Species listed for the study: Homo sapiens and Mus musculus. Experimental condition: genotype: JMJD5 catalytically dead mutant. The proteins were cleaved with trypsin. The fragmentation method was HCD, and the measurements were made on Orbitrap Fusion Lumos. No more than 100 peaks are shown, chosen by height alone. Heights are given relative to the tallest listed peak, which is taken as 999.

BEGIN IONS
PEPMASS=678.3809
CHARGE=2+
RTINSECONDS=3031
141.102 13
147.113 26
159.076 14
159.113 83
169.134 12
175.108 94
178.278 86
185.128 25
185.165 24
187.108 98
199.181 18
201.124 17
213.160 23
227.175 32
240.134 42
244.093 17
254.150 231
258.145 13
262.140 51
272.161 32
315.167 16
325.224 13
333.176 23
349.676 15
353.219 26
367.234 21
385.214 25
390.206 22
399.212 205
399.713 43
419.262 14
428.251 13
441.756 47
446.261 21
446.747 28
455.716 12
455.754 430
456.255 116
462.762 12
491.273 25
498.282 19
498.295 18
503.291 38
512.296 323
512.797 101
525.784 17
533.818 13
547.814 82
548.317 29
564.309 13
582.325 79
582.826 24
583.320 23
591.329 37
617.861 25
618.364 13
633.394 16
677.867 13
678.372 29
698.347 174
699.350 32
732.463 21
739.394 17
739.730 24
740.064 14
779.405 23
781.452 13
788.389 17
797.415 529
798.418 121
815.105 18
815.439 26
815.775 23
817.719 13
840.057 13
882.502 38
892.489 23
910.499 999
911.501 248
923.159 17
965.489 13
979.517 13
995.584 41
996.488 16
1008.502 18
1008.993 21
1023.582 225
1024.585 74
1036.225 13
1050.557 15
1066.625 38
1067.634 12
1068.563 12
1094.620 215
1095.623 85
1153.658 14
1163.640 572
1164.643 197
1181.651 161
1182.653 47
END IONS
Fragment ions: {"159.076": "int(AS)", "159.113": "int(SV-CO)", "175.108": "y2", "185.128": "int(LA)", "185.165": "int(VI-CO)", "187.108": "int(SV)", "199.181": "int(IL-CO)", "213.160": "int(VI)", "227.175": "int(IL)", "240.134": "int(ASV-H2O)", "254.150": "int(LAS-H2O)", "258.145": "int(ASV)", "262.140": "y3", "272.161": "int(LAS)", "315.167": "y4-H2O", "333.176": "y4", "349.676": "b6 2+", "390.206": "b7-H2O 2+", "399.212": "b7 2+", "399.713": "b7 2+ iso1", "428.251": "y5-H2O", "446.261": "y5", "446.747": "b8-H2O 2+", "455.754": "b8 2+", "456.255": "b8 2+ iso1", "503.291": "b9-H2O 2+", "512.296": "b9 2+", "512.797": "b9 2+ iso1", "547.814": "b10 2+", "548.317": "b10 2+ iso1", "582.325": "b11-H2O 2+", "582.826": "b11-H2O 2+ iso1", "591.329": "b11 2+", "698.347": "b6", "699.350": "b6 iso1", "779.405": "b7-H2O", "797.415": "b7", "798.418": "b7 iso1", "882.502": "a8", "892.489": "b8-H2O", "910.499": "b8", "911.501": "b8 iso1", "995.584": "a9", "1023.582": "b9", "1024.585": "b9 iso1", "1066.625": "a10", "1067.634": "a10 iso1", "1094.620": "b10", "1095.623": "b10 iso1", "1153.658": "a11", "1163.640": "b11-H2O", "1164.643": "b11-H2O iso1", "1181.651": "b11", "1182.653": "b11 iso1"}
Sequences that fit:
1. ERTPVDVILASVG | 0.99
Monoisotopic mass: 1354.7456 Da
Error: +1.2 ppm
Intensity explained: 87%
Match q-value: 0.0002